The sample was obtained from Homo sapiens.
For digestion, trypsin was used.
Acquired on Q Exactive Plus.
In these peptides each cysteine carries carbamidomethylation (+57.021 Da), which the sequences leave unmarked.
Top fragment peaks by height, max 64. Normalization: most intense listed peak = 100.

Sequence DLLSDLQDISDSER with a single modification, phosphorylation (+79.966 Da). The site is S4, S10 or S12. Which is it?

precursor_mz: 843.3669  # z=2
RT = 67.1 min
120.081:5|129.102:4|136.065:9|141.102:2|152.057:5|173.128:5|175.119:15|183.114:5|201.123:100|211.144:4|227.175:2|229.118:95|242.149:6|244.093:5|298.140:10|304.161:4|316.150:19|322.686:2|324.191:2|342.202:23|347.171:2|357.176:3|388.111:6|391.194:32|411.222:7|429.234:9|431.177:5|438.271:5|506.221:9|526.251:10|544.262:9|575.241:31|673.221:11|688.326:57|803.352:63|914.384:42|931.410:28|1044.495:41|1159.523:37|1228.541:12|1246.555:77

Modification at S10 explains y3 at 391.194 and y4 at 506.221; modification at S12 does not. A modification at S10 accounts for b4 at 429.234, b5 at 544.262 and y5 at 673.221, whereas one at S4 does not. The modification is assigned to S10: DLLSDLQDIS(ph)DSER.

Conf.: near certain
Ions assigned:
201.123: a2
229.118: b2
1246.555: y11-98
803.352: y7-98
688.326: y6-98
1044.495: y9-98
1159.523: y10-98
391.194: y3
575.241: y5-98
931.410: y8-98
342.202: b3
316.150: int(LSD)
175.119: y1
673.221: y5
298.140: int(LSD-18)
526.251: b5-18
544.262: b5
506.221: y4
429.234: b4
411.222: b4-18
242.149: int(LQ)
244.093: int(QD)
304.161: y2
357.176: int(DLQ)
324.191: b3-18
227.175: int(LL)